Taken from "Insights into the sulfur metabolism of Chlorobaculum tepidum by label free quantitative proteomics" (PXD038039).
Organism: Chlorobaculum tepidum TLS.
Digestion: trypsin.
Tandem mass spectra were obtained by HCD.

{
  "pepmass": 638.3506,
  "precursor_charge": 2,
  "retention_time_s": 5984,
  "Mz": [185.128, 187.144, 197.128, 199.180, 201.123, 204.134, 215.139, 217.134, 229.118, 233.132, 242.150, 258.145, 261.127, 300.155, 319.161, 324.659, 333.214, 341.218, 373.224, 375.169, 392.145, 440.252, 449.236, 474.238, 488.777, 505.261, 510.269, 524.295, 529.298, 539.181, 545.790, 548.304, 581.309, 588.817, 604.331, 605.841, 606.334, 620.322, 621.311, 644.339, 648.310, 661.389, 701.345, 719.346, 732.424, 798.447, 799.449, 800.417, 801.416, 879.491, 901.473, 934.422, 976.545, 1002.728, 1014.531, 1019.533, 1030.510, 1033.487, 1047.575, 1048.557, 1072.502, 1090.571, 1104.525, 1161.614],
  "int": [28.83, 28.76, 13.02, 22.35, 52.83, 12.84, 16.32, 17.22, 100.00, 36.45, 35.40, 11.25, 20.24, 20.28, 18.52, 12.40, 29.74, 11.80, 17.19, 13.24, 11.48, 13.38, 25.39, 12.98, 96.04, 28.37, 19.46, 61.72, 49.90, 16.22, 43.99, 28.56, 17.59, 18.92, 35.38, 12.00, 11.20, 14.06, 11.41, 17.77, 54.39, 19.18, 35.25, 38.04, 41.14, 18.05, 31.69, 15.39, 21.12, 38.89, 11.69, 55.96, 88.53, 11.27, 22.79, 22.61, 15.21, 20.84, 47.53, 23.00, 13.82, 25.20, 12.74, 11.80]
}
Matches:
* VEAPFKVGDSVK	0.99
Error: -0.3 ppm
Explained intensity: 41%
Cleavages seen: 9 of 11
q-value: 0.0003
Stretches of unproven order: G8-D9, V11-K12
Annotated peaks: {"201.123": "a2", "229.118": "b2", "300.155": "b3", "333.214": "y3", "373.224": "PFK internal", "440.252": "y8^2", "488.777": "y9^2", "505.261": "y5", "524.295": "y10^2", "588.817": "y11^2", "604.331": "y6", "644.339": "PFKVGD internal", "732.424": "y7", "879.491": "y8", "976.545": "y9", "1030.510": "b10", "1047.575": "y10"}